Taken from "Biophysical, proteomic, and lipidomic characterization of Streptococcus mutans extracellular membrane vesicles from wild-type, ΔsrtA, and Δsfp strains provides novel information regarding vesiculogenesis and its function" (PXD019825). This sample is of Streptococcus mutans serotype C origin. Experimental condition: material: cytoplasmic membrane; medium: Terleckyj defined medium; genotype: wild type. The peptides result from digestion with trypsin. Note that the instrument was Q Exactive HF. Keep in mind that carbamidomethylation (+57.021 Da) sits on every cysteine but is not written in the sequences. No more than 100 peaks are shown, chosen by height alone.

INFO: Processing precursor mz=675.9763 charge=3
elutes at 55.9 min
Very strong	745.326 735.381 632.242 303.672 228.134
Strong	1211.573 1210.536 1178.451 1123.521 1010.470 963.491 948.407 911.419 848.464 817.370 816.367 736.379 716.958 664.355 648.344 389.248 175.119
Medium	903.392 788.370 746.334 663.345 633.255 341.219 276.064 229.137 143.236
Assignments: y6 at 735.381, b5 at 632.242, b6 at 745.326, b7 at 816.367, y1 at 175.119, b10 at 1178.451, y5 at 648.344, y8 at 963.491, y7 at 848.464, y9 at 1123.521, y6+i at 736.379, y10 at 1210.536, b7+i at 817.370, y3 at 389.248, b8 at 903.392, int CD at 276.064, a7 at 788.370, b6+i at 746.334
Top candidate: RCADELASCDLSMQTIR
P(correct): 99%
Next best: -
Molecular formula: C79H136N26O30S3 | Theoretical neutral mass: 2024.9078 Da | Error: -0.4 ppm | Cleavages seen: 10 of 16 | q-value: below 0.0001 | From protein: GTP pyrophosphokinase family protein (IGS65_003565, A0AAX1K446) | Taxon: Streptococcus mutans | Stretches of unproven order: R1-E5, M13-Q14, T15-I16